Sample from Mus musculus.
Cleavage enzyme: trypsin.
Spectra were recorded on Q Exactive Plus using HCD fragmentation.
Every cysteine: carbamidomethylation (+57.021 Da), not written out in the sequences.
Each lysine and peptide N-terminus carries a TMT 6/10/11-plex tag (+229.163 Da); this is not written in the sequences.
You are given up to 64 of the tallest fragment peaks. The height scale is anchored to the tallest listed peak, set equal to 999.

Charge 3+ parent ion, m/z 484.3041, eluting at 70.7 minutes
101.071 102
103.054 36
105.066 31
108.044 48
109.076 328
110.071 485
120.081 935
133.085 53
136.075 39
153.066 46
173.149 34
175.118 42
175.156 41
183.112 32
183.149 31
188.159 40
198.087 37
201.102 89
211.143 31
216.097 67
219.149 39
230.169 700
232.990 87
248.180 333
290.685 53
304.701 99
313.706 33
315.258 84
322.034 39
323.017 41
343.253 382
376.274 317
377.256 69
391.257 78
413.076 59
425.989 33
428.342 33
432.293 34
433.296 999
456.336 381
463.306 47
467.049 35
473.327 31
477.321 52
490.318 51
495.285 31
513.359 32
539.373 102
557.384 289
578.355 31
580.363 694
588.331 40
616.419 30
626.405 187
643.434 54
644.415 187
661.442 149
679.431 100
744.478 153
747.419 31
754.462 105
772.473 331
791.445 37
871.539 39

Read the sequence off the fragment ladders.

In neutral form, the 3+ precursor at m/z 484.3041 has a mass of 1449.890 Da.

The y series goes from the C-terminus, and its starting value is water plus a proton (19.018):
y1 376.274: +357.256 = K(+229.16)
y2 433.296: +57.022 = G
y3 580.363: +147.067 = F
y4 679.431: +99.068 = V
Subtract the last y ion from the whole peptide (MH+): 771.47 = a gap (residues unknown)

b series read N-terminus first; origin at a proton (1.007):
b1 343.253: +342.246 = L/I with the terminal +229.16
b2 456.336: +113.083 = L/I
b3 557.384: +101.048 = T
b4 644.415: +87.031 = S
b5 772.473: +128.058 = Q
b6 871.539: +99.066 = V
Delta mass, final b ion to full peptide (MH+ minus water): 561.35 = a gap (residues unknown)

The matched peptide reads LITSQVFGK and has a calculated mass of 1449.896 Da. Telling L from I takes more than these masses.

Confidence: 99%
Interpreted peaks: 376.274 = y1, 433.296 = y2, 580.363 = y3, 290.685 = y3++, 679.431 = y4, 343.253 = b1, 456.336 = b2, 557.384 = b3, 644.415 = b4, 772.473 = b5, 871.539 = b6, 539.373 = b3-H2O, 626.405 = b4-H2O, 754.462 = b5-H2O, 315.258 = a1, 428.342 = a2, 616.419 = a4, 744.478 = a5, 198.087 = int SQ-H2O, 216.097 = int SQ, 101.071 = imm(Q), 120.081 = imm(F), 230.169 = whole tag